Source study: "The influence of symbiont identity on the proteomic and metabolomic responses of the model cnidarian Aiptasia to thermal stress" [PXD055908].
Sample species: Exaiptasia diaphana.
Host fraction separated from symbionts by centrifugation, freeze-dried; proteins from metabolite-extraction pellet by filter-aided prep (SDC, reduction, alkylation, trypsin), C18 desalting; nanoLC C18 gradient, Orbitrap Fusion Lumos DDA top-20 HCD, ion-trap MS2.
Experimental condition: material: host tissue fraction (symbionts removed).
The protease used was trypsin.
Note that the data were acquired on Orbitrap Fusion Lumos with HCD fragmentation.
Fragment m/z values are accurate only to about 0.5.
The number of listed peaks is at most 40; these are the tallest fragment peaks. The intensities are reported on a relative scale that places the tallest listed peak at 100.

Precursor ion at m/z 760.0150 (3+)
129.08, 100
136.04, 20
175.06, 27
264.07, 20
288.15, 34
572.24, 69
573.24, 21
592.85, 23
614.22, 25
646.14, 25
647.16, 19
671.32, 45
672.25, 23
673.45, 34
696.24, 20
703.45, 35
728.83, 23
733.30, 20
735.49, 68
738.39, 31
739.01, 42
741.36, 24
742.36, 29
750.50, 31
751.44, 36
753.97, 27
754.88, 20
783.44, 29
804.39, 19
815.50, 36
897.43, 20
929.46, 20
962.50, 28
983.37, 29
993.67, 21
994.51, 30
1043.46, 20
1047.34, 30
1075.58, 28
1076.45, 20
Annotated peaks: 136.04: imm(Y) | 175.06: y1 | 264.07: a2 | 572.24: y5 | 573.24: y5 M+1 | 592.85: y10^2+ | 671.32: y6 | 672.25: y6 M+1 | 673.45: b11^2+ | 735.49: y13^2+ | 753.97: precursor-H2O^3+ | 804.39: b13^2+ | 815.50: y14^2+ | 929.46: y16^2+ | 1043.46: b18-H2O^2+ | 1047.34: y9 | 1075.58: y18^2+
Sequences that fit:
#1 KYEDIC[Carbamidomethyl]PSTHNM[Oxidation]DVPNVSR, high
Calculated monoisotopic mass: 2277.0154 Da
Mass error: +3.4 ppm
From protein: Eukaryotic translation initiation factor 5A (A0A913YV48)
Protein positions: 68-86
Protein's organism: Exaiptasia diaphana
Precursor neutral mass: 2277.023 Da
Residues whose order the peaks leave open: Y2-E3, D4-I5, P7-T9, M12-D13, P15-S18